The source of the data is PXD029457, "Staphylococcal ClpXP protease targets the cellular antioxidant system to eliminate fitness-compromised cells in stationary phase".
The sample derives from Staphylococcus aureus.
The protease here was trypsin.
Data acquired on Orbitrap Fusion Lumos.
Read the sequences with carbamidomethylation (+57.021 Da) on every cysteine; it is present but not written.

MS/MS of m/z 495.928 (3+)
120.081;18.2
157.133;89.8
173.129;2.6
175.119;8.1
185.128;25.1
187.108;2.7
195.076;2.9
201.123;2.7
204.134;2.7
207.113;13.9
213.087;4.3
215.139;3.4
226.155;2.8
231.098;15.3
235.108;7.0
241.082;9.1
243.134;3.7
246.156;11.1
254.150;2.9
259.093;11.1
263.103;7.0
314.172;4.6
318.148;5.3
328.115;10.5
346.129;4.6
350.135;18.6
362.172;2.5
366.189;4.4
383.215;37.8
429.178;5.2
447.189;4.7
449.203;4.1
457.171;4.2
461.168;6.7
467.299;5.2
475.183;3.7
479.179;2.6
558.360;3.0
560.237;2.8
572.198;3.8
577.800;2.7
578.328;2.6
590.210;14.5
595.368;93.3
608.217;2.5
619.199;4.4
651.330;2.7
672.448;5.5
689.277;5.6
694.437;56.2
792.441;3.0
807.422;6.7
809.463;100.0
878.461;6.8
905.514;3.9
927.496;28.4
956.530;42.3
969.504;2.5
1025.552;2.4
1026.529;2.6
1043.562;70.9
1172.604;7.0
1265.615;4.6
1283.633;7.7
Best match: AIEESFDVVIHAR
How sure: 0.99
Monoisotopic mass: 1484.7623 Da
Matched intensity: 80%
What each peak is:
ion	m/z
imm F	120.08
a2+	157.13
y1+	175.12
b2+	185.13
internal SF-CO	207.11
internal IE-CO	215.14
internal EE-CO	231.10
internal SF	235.11
internal EE-H2O	241.08
internal IE	243.13
y2+	246.16
internal EE	259.09
internal FD	263.10
b3+	314.17
internal SFD	350.14
internal FDV	362.17
y3-NH3+	366.19
y3+	383.22
internal SFDV	449.20
internal ESFD	479.18
y10-H2O++	577.80
y5+	595.37
y11++	651.33
y6+	694.44
y7-NH3+	792.44
y7+	809.46
y8+	956.53
y9-H2O+	1025.55
y9-NH3+	1026.53
y9+	1043.56
y10+	1172.60
y11-H2O+	1283.63